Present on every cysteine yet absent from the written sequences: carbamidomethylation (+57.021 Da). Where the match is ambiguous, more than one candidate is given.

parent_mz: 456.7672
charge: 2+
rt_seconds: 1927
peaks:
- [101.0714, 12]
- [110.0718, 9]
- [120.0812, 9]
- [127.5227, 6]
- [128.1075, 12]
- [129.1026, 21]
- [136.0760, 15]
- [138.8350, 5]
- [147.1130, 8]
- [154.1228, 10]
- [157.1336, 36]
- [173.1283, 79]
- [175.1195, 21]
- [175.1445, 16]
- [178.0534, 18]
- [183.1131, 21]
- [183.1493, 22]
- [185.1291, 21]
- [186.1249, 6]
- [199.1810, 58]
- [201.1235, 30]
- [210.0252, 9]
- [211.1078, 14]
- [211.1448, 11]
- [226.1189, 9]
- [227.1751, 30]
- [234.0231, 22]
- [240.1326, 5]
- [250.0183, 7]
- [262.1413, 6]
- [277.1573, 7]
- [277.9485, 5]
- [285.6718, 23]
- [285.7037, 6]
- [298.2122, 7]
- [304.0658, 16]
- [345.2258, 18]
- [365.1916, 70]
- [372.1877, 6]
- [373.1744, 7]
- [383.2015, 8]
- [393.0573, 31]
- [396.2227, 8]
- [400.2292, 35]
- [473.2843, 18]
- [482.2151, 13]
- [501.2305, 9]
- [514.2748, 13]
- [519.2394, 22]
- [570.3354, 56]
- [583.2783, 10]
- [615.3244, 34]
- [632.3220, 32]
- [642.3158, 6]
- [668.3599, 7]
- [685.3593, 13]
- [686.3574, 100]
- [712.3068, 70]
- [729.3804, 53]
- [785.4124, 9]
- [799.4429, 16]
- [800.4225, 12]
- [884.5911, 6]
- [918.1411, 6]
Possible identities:
1) LLATNPAGR (high)
Mass error: +1.1 ppm
Intensity explained: 25%
Labelled peaks: 175.1195 = y1, 400.2292 = y4, 514.2748 = y5, 615.3244 = y6, 686.3574 = y7, 799.4429 = y8, 227.1751 = b2, 298.2122 = b3, 383.2015 = y4-NH3, 199.1810 = a2, 226.1189 = internal PAG
Looks chimeric with: EVDPQGLR, charge 2, m/z 457.24; its peaks: 345.2258 = y3, 473.2843 = y4, 570.3354 = y5, 685.3593 = y6

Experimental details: Digestion: trypsin. These are HCD spectra acquired on Q Exactive.